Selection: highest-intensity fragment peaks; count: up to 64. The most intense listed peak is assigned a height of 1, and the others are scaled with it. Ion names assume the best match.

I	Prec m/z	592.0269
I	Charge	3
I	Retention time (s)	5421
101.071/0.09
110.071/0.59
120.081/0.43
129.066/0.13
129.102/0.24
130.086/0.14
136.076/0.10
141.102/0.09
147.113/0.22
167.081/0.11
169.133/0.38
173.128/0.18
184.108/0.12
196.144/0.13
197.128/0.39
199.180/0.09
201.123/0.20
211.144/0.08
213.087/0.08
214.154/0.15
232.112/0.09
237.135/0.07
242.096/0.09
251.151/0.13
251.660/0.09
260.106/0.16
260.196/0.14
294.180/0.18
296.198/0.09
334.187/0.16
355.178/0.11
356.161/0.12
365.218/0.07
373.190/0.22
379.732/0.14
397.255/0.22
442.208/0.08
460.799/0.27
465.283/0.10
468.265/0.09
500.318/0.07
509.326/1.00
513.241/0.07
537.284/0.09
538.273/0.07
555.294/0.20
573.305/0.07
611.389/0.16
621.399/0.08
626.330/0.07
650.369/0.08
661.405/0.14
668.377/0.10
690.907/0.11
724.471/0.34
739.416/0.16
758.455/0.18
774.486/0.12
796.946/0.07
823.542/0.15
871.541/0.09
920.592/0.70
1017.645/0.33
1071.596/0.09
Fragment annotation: 147.113 is y1 | 260.196 is y2 | 397.255 is y3 | 611.389 is y5 | 724.471 is y6 | 823.542 is y7 | 920.592 is y8 | 460.799 is y8(2+) | 1017.645 is y9 | 509.326 is y9(2+) | 260.106 is b2 | 373.190 is b3 | 573.305 is b5 | 129.102 is y1-H2O | 130.086 is y1-NH3 | 500.318 is y9-H2O(2+) | 242.096 is b2-H2O | 355.178 is b3-H2O | 356.161 is b3-NH3 | 468.265 is b4-H2O | 555.294 is b5-H2O | 668.377 is b6-H2O | 739.416 is b7-H2O | 101.071 is a1 | 232.112 is a2 | 169.133 is PV-CO internal | 173.128 is IS-CO internal | 197.128 is PV internal | 201.123 is IS internal | 251.151 is LH internal | 294.180 is PPV internal | 365.218 is APPV internal | 465.283 is LTLH internal | 621.399 is PPVLTL internal | 661.405 is PVLTLH internal | 110.071 is immonium H
Assignment: QMLISLAPPVLTLHLK (confident)
Formula: C83H144N20O20S | Theoretical neutral mass: 1773.0586 Da | Mass error: +0.1 ppm | Cleavages seen: 11 of 15 | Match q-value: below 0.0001 | Protein match: Ubiquitin carboxyl-terminal hydrolase 16 (USP16, Q9Y5T5) | Protein positions: 683-698 | Organism: Homo sapiens | Order not shown by the fragments: Q1-M2, I4-S5, L6-A7, T12-L13

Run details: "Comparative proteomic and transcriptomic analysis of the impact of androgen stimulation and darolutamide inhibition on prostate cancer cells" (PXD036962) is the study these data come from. In terms of species, the sample is from Homo sapiens. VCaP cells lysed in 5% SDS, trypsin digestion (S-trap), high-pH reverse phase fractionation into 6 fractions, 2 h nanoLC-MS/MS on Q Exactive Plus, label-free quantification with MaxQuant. Sample conditions: strain: VCaP; material: prostate cancer cell line. Cleaved with trypsin. MS instrument: Q Exactive Plus | fragmentation: HCD.